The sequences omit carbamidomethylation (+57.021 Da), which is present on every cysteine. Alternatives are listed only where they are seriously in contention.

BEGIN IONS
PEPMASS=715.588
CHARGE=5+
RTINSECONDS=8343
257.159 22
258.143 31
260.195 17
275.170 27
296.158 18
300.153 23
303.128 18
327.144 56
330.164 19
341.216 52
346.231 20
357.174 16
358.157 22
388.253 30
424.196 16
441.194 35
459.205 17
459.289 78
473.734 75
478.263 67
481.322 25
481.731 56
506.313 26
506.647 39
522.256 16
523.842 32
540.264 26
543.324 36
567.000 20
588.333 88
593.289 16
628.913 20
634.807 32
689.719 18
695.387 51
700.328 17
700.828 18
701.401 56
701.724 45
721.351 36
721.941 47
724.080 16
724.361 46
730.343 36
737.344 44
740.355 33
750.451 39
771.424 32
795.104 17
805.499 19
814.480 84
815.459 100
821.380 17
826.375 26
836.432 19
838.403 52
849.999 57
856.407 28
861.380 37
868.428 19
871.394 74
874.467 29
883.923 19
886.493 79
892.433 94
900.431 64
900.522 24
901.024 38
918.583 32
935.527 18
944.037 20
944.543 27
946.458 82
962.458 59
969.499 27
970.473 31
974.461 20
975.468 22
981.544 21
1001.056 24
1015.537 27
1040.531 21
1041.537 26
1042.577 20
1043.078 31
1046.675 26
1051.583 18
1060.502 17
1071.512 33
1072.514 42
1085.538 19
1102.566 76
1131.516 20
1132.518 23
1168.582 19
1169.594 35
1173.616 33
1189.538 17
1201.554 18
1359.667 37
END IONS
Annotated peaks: 275.170 -> y2 | 388.253 -> y3 | 459.289 -> y4 | 588.333 -> y5 | 815.459 -> y7 | 886.493 -> y8 | 1015.537 -> y9 | 1102.566 -> y10 | 1359.667 -> y13 | 481.322 -> b4 | 346.231 -> b6++ | 805.499 -> b7 | 918.583 -> b8 | 1046.675 -> b9 | 523.842 -> b9++ | 628.913 -> b11++ | 721.941 -> b13++ | 750.451 -> b14++ | 814.480 -> b15++ | 543.324 -> b15+++ | 849.999 -> b16++ | 567.000 -> b16+++ | 900.522 -> b17++ | 944.037 -> b18++ | 1001.056 -> b19++ | 1051.583 -> b20++ | 257.159 -> y2-H2O | 258.143 -> y2-NH3 | 1085.538 -> y10-NH3 | 935.527 -> b18-NH3++ | 1042.577 -> b20-H2O++ | 1043.078 -> b20-NH3++ | 300.153 -> internal IGE | 303.128 -> internal TSN | 330.164 -> internal TID | 341.216 -> internal LNI | 357.174 -> internal NLE | 901.024 -> b17++ M+1 | 944.543 -> b18++ M+1
Sequence: KRPVPLNIKPIGEGQATSNTIDAASEANLEALQK (0.99)
Formula: C154H261N45O52
Backbone bonds with an ion: 23 of 33
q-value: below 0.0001
Organism: Sparus aurata
Neutral mass: 3572.904 Da

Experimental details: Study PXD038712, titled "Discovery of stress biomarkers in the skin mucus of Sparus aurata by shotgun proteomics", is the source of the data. Material from Sparus aurata was analysed. Sample conditions: material: skin mucus; treatment: hypoxia. The digesting enzyme was trypsin. Acquisition instrument: Q Exactive.